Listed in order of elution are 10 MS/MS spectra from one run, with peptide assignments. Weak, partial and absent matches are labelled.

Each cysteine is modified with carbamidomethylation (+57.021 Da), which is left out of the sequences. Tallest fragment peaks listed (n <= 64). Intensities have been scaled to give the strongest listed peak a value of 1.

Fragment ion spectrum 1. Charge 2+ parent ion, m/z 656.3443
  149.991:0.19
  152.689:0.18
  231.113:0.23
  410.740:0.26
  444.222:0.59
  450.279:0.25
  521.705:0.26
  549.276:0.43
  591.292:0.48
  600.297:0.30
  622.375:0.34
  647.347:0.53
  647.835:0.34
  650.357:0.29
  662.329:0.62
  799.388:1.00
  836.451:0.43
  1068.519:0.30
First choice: LTGQLHAFPGDR, strong, 90%
Modifications: none; Formula: C58H90N18O17; Monoisotopic mass: 1310.6731 Da; Species: Ferrimicrobium acidiphilum; Precursor neutral mass: 1310.674 Da
Annotation: 444.22 -> y4, 549.28 -> y10²⁺, 591.29 -> y5, 647.35 -> precursor-H2O²⁺, 647.84 -> precursor-NH3²⁺, 662.33 -> y6, 799.39 -> y7

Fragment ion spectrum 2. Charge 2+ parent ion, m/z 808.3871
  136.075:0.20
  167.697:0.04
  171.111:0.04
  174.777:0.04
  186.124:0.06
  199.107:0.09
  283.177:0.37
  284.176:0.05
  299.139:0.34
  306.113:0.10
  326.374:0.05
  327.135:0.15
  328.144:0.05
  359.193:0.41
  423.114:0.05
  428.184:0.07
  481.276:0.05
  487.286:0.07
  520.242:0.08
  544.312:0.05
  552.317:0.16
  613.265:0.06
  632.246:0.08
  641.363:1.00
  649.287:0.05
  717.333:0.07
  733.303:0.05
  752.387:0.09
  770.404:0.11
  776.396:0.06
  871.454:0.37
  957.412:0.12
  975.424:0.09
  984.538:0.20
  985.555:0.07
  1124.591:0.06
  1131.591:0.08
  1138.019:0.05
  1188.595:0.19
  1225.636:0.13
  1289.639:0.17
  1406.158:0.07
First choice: YYTGM[Oxidation]ITEPGKPTAA, very strong, 99%
Modifications: oxidation on M5; Formula: C72H110N16O24S; Monoisotopic mass: 1614.7600 Da; Species: Ferrimicrobium acidiphilum; Precursor neutral mass: 1614.760 Da
Annotation: 136.08 -> imm(Y), 186.12 -> internal GK, 199.11 -> internal PT, 283.18 -> internal PGK, 299.14 -> a2, 306.11 -> internal TGM[Oxidation], 327.14 -> b2, 359.19 -> y4, 428.18 -> b3, 481.28 -> internal PGKPT, 487.29 -> y5, 544.31 -> y6, 552.32 -> internal PGKPTA, 632.25 -> b5, 641.36 -> y7, 752.39 -> y8-H2O, 770.40 -> y8, 776.40 -> precursor-CH4SO²⁺, 871.45 -> y9, 957.41 -> b8-H2O, 975.42 -> b8, 984.54 -> y10, 1124.59 -> y12-CH4SO, 1131.59 -> y11, 1188.60 -> y12, 1289.64 -> y13

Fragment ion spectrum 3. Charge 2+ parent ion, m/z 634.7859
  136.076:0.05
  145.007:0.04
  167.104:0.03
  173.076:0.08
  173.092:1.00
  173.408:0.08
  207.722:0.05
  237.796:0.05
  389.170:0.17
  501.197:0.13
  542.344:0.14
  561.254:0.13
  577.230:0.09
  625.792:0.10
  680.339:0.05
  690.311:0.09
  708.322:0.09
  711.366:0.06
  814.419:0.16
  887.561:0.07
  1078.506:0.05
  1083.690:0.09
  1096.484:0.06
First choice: SSSEFGITTGEPG, weak, 60%
Precursor neutral mass: 1267.557 Da
Annotation: 173.09 -> y2, 389.17 -> internal TTGE, 561.25 -> y6, 577.23 -> b6-H2O, 625.79 -> precursor-H2O²⁺, 690.31 -> b7-H2O, 708.32 -> b7, 1096.48 -> b11

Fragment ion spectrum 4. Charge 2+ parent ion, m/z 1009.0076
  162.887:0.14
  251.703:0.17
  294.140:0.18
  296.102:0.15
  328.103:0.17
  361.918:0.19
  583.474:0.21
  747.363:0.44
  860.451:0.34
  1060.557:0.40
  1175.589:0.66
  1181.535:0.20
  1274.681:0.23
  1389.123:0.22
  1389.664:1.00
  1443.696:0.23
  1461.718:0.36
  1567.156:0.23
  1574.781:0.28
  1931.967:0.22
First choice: VELTNADVDTVIDSIREQ, strong, 90%
Modifications: none; Formula: C84H141N23O34; Monoisotopic mass: 2016.0011 Da; Species: Ferrimicrobium acidiphilum; Precursor neutral mass: 2016.001 Da
Annotation: 747.36 -> y6, 860.45 -> y7, 1060.56 -> y9, 1175.59 -> y10, 1274.68 -> y11, 1389.66 -> y12, 1443.70 -> y13-NH3, 1574.78 -> y14

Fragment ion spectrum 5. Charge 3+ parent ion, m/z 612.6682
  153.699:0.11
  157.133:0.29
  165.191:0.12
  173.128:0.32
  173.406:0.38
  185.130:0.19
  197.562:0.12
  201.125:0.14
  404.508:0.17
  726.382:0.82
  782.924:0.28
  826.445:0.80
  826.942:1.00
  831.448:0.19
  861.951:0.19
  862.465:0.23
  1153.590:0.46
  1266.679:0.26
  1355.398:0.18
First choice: LASIGQISDIFWETKK, strong, 90%
Modifications: none; Formula: C85H134N20O25; Monoisotopic mass: 1834.9829 Da; Species: Ferrimicrobium acidiphilum; Precursor neutral mass: 1834.983 Da
Annotation: 157.13 -> a2, 173.13 -> internal SI-CO, 185.13 -> b2, 201.13 -> internal SI, 726.38 -> y12²⁺, 782.92 -> y13²⁺, 826.45 -> y14²⁺, 826.94 -> y14²⁺ iso1, 861.95 -> y15²⁺, 1153.59 -> y9, 1266.68 -> y10

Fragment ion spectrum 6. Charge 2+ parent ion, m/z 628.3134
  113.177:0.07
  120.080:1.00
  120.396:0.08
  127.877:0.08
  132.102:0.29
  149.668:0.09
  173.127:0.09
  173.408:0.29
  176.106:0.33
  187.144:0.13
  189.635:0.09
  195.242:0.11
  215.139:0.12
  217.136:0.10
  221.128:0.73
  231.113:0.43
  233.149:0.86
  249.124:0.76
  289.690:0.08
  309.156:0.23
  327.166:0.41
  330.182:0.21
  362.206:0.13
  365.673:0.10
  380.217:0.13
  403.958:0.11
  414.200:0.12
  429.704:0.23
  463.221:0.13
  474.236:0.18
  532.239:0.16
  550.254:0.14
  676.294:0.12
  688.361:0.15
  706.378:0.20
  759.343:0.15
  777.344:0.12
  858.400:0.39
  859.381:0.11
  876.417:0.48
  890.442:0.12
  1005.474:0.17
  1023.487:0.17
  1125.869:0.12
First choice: FTVDSPTQFTL, very strong, 99%
Modifications: none; Formula: C58H86N12O19; Monoisotopic mass: 1254.6132 Da; Species: Ferrimicrobium acidiphilum; Precursor neutral mass: 1254.612 Da
Annotation: 120.08 -> imm(F), 132.10 -> y1, 215.14 -> y2-H2O, 221.13 -> a2, 231.11 -> b2-H2O, 233.15 -> y2, 249.12 -> b2, 309.16 -> internal PTQ-H2O, 327.17 -> internal PTQ, 330.18 -> b3-H2O, 362.21 -> y3-H2O, 380.22 -> y3, 414.20 -> internal SPTQ, 463.22 -> b4, 474.24 -> internal PTQF, 532.24 -> b5-H2O, 550.25 -> b5, 688.36 -> y6-H2O, 706.38 -> y6, 858.40 -> b8-H2O, 859.38 -> b8-NH3, 876.42 -> b8, 890.44 -> y8-H2O, 1005.47 -> b9-H2O, 1023.49 -> b9

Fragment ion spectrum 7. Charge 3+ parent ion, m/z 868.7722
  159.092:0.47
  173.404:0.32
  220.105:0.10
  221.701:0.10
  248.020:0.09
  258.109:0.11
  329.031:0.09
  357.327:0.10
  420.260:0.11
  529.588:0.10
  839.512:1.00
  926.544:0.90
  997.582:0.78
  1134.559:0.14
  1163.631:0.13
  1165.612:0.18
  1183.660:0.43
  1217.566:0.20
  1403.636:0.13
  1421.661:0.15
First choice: STSPSGSATSGTITWWASPIAQVGVR, weak, 60%
Precursor neutral mass: 2603.295 Da
Annotation: 159.09 -> imm(W), 258.11 -> b3-H2O, 420.26 -> y8²⁺, 839.51 -> y8, 926.54 -> y9, 997.58 -> y10, 1183.66 -> y11, 1217.57 -> b14-H2O, 1403.64 -> b15-H2O, 1421.66 -> b15

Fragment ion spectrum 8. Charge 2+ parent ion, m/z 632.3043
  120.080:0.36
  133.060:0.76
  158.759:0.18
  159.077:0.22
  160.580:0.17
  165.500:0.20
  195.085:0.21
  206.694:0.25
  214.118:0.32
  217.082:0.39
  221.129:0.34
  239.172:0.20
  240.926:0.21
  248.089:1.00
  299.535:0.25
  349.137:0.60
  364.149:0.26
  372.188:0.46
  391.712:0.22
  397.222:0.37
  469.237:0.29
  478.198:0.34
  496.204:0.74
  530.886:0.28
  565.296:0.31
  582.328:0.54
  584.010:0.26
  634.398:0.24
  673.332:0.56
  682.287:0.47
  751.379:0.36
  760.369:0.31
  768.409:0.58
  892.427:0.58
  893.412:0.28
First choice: SAVNPLWFTDN, very strong, 99%
Modifications: none; Formula: C58H82N14O18; Monoisotopic mass: 1262.5932 Da; Species: Ferrimicrobium acidiphilum; Precursor neutral mass: 1262.594 Da
Annotation: 120.08 -> imm(F), 133.06 -> y1, 159.08 -> b2, 214.12 -> internal VN, 217.08 -> internal TD, 248.09 -> y2, 349.14 -> y3, 364.15 -> internal FTD, 372.19 -> b4, 397.22 -> internal PLW, 469.24 -> b5, 478.20 -> y4-H2O, 496.20 -> y4, 565.30 -> b6-NH3, 582.33 -> b6, 682.29 -> y5, 751.38 -> b7-NH3, 760.37 -> internal PLWFTD, 768.41 -> b7, 892.43 -> y7

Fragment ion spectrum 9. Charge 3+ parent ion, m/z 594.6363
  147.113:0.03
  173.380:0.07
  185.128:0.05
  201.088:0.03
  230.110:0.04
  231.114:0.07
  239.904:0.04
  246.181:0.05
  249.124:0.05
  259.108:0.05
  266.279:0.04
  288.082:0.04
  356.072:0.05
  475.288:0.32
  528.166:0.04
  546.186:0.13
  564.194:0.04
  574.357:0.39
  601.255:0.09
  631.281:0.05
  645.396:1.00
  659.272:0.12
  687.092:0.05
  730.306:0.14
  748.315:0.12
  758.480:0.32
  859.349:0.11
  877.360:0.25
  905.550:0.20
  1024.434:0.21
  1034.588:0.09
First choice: EFGN[Deamidated]DIAEFIAVGTAVK, strong, 95%
Modifications: deamidation on N4; Formula: C81H124N18O27; Monoisotopic mass: 1780.8883 Da; Species: Ferrimicrobium acidiphilum; Precursor neutral mass: 1780.887 Da
Annotation: 147.11 -> y1, 185.13 -> internal IA, 201.09 -> internal AE, 246.18 -> y2, 249.12 -> a2, 259.11 -> b2-H2O, 288.08 -> internal GN[Deamidated]D, 475.29 -> y5, 546.19 -> b5-H2O, 564.19 -> b5, 574.36 -> y6, 645.40 -> y7, 659.27 -> b6-H2O, 730.31 -> b7-H2O, 748.32 -> b7, 758.48 -> y8, 859.35 -> b8-H2O, 877.36 -> b8, 905.55 -> y9, 1024.43 -> b9, 1034.59 -> y10

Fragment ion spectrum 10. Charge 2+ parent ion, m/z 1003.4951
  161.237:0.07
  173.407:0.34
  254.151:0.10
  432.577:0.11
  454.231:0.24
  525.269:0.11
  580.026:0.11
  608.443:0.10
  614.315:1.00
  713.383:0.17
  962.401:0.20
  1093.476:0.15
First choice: LSTMEMESALLSVPGVAEAA, weak, 60%
Precursor neutral mass: 2004.976 Da
Annotation: 254.15 -> internal VPG, 454.23 -> internal PGVAE, 525.27 -> internal PGVAEA, 614.32 -> y7, 713.38 -> y8, 962.40 -> b9-H2O, 1093.48 -> b10

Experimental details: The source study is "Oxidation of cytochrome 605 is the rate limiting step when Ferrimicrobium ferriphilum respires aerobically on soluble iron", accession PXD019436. Biological source: Ferrimicrobium acidiphilum DSM 19497. Experimental condition: strain: DSM 19497; material: cells. The sample was digested using trypsin. MS2 spectra: HCD, acquired on Orbitrap Fusion.